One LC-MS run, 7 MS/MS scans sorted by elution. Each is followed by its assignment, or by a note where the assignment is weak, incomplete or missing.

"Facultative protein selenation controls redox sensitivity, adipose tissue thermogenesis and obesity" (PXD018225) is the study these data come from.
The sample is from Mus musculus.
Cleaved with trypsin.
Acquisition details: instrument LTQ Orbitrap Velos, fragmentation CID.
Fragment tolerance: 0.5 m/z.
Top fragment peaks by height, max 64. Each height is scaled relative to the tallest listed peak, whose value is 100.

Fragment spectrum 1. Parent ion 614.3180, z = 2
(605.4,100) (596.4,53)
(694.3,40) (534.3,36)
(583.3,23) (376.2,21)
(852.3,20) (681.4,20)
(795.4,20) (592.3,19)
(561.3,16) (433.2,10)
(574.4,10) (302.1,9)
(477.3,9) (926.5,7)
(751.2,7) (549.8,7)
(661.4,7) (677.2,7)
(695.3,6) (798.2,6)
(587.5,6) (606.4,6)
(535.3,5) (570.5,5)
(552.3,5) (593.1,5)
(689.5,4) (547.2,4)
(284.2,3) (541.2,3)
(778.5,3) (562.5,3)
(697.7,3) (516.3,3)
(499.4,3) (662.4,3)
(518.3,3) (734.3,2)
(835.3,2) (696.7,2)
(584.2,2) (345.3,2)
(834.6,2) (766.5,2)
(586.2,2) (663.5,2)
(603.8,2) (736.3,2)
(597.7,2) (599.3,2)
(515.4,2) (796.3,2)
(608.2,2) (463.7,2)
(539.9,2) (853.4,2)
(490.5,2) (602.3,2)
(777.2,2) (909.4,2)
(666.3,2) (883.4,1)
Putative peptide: (+42.01)-STAMNFGTK(+229.16)
Conf.: very high, 99%
Matched peaks:
y1	376.2
y2	477.3
y3	534.3
y4	681.4
y5	795.4
y6	926.5
y8²⁺	549.8
b3	302.1
b4	433.2
b5	547.2
b6	694.3
b7	751.2
b8	852.3
y3-H2O	516.3
y5-NH3	778.5
b3-H2O	284.2
b6-NH3	677.2
b7-NH3	734.3
b8-NH3	835.3
precursor-H2O²⁺	605.4
y3 M+1	535.3
b6 M+1	695.3
y5 M+1	796.3
b8 M+1	853.4

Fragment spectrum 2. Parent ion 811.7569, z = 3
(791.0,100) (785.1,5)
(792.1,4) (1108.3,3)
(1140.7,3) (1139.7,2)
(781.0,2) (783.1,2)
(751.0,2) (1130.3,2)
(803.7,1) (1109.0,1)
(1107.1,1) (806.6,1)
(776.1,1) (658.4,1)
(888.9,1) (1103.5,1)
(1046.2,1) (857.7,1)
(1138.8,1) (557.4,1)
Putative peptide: (+229.16)-NNVTPDM(+15.99)MEEMYK(+229.16)K(+229.16)
Conf.: very low, 25%
Other contenders: (+229.16)-NNVTPDMM(+15.99)EEMYK(+229.16)K(+229.16) - very low, 20%; (+229.16)-NNVTPDMMEEM(+15.99)YK(+229.16)K(+229.16) - very low, 10%; anything else - low, 45%
Same sequence; the site is what is uncertain.
Matched peaks, assuming the first:
y5-NH3	1139.7

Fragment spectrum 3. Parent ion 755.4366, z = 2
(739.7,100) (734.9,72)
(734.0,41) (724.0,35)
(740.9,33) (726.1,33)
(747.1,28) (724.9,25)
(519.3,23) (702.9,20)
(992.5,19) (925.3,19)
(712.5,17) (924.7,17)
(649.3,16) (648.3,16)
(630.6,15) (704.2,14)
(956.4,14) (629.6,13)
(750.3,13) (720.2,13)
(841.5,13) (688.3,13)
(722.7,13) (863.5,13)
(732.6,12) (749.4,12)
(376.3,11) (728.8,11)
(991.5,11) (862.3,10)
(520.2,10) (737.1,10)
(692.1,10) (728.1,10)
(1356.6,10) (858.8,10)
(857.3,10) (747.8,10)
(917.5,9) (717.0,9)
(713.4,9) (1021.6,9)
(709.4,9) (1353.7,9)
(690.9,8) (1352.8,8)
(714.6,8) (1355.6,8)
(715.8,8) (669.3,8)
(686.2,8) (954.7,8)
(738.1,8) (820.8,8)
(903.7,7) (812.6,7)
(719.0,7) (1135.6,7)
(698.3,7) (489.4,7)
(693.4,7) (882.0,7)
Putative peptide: (+229.16)-SSDELPYLK(+229.16)
Conf.: moderate, 65%
Other contenders: anything else - very low, 35%
Matched peaks:
y2	489.4
y4	749.4
y6	991.5
b3	519.3
b4	648.3
b7	1021.6
y1 or a2	376.3
b3 M+1	520.2

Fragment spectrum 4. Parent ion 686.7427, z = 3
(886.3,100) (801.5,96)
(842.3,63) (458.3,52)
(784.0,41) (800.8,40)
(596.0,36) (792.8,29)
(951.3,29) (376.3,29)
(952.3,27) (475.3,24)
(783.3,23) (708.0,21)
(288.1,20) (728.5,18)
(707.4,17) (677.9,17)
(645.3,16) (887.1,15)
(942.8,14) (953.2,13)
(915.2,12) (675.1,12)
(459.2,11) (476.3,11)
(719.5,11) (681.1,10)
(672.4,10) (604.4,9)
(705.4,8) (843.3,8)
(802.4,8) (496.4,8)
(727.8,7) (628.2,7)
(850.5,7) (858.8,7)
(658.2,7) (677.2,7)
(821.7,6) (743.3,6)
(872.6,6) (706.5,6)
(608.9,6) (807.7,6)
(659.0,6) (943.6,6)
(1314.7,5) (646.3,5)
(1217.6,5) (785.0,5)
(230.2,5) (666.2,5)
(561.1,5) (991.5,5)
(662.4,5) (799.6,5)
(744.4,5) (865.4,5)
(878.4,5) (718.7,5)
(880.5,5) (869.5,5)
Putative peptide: (+229.16)-LDPTSVTLK(+229.16)PMEIR
Conf.: very high, 99%
Matched peaks:
y2	288.1
y5	645.3
y8²⁺	608.9
y9²⁺	658.2
y12²⁺	800.8
b2	458.3
b5	743.3
b6	842.3
b9²⁺	707.4
b11²⁺	821.7
b12²⁺	886.3
b13²⁺	942.8
precursor-H2O³⁺	681.1
b2 M+1	459.2
y5 M+1	646.3
b6 M+1	843.3

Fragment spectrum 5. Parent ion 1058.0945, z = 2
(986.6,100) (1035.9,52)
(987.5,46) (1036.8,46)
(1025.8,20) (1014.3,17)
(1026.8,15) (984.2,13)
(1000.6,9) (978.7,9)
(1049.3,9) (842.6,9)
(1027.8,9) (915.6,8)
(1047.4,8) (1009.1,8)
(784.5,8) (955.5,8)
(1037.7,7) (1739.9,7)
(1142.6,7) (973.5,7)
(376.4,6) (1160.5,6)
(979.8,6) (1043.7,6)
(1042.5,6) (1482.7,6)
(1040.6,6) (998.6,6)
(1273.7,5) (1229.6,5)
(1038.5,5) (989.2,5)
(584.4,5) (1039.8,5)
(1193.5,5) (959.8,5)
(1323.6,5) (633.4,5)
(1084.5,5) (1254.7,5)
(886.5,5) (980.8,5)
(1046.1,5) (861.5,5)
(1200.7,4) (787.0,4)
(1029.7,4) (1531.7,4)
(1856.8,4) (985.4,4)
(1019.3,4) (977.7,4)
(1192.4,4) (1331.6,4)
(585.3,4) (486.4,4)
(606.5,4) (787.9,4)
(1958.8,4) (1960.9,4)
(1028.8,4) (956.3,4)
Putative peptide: (+229.16)-QQVQELLGELDEQK(+229.16)
Conf.: high, 90%
Matched peaks:
y1	376.4
y3	633.4
y5	861.5
y7	1047.4
y8	1160.5
y9	1273.7
b5	842.6
b6	955.5
b9	1254.7
b11	1482.7
y6-NH3	973.5
y8-H2O	1142.6
a7	1040.6
precursor-H2O²⁺	1049.3
b6 M+1	956.3

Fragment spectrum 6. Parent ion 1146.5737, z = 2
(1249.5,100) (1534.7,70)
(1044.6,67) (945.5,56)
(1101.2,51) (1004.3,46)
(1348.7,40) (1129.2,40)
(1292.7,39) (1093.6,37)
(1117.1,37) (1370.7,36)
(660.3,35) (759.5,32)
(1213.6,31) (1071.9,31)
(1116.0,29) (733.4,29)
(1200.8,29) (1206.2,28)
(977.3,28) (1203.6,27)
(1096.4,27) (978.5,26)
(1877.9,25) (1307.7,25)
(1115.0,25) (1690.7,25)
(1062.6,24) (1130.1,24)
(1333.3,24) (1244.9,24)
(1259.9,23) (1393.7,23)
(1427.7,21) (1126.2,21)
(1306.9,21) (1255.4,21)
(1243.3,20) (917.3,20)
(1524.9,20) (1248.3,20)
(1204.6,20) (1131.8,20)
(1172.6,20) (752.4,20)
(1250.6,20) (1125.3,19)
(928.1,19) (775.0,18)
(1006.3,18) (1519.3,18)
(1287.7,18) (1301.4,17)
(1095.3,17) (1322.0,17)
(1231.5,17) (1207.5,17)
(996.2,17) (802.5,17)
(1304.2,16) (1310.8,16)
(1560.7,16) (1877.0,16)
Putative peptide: unknown

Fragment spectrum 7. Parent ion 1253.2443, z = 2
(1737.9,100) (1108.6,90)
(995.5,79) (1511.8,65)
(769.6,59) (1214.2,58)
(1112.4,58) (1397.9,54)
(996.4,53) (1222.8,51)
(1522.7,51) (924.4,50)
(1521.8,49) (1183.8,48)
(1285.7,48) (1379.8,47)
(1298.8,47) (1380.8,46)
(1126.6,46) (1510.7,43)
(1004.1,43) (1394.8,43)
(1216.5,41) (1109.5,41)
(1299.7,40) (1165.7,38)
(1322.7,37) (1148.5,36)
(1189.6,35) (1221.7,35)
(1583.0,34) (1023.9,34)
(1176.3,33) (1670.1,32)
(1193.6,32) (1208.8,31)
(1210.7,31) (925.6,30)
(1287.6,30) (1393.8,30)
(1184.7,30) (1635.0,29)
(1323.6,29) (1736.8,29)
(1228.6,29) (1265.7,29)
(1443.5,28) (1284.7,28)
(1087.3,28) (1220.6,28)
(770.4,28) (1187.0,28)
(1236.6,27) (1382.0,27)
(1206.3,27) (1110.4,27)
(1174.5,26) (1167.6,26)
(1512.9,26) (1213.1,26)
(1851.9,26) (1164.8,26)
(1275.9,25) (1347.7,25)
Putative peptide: (+229.16)-LVTLISQQATLLASNEAFK(+229.16)
Conf.: very high, 99%
Matched peaks:
y6	924.4
y7	995.5
y8	1108.6
y9	1221.7
y10	1322.7
y11	1393.8
y12	1521.8
y14	1736.8
b5	769.6
b9	1183.8
b10	1284.7
b11	1397.9
b5 M+1	770.4
y6 M+1	925.6
y7 M+1	996.4
y8 M+1	1109.5
b9 M+1	1184.7
y10 M+1	1323.6
y12 M+1	1522.7